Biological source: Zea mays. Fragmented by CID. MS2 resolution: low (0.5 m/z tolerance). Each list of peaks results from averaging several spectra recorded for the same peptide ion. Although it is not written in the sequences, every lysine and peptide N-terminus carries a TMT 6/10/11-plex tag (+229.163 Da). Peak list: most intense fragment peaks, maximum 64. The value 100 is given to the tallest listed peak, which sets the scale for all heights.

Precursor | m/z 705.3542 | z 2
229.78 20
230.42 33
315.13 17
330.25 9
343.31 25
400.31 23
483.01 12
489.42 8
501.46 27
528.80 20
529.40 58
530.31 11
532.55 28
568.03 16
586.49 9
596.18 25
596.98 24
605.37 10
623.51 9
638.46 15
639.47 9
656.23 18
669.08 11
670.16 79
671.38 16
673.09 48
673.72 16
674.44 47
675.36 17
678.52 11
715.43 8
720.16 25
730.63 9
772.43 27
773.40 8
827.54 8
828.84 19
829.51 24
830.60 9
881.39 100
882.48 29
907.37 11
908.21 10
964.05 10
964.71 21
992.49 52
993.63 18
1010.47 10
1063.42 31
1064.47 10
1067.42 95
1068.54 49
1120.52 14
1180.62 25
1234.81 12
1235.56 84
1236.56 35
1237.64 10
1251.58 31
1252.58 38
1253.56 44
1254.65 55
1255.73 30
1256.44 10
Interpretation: IGEWGGYAGDR (99%)
PTMs: only the fixed ones | Formula: C60[13C]4H93N16[15N]O19 | Bond coverage: 10 of 10
Fragment ions:
- 881.39: y8
- 1010.47: y9
- 1067.42: y10
- 343.31: b1
- 400.31: b2
- 529.40: b3
- 715.43: b4
- 772.43: b5
- 829.51: b6
- 992.49: b7
- 1063.42: b8
- 1120.52: b9
- 1235.56: b10
- 501.46: a3
- 530.31: b3 isotope
- 773.40: b5 isotope
- 830.60: b6 isotope
- 882.48: y8 isotope
- 993.63: b7 isotope
- 1064.47: b8 isotope
- 1068.54: y10 isotope
- 1236.56: b10 isotope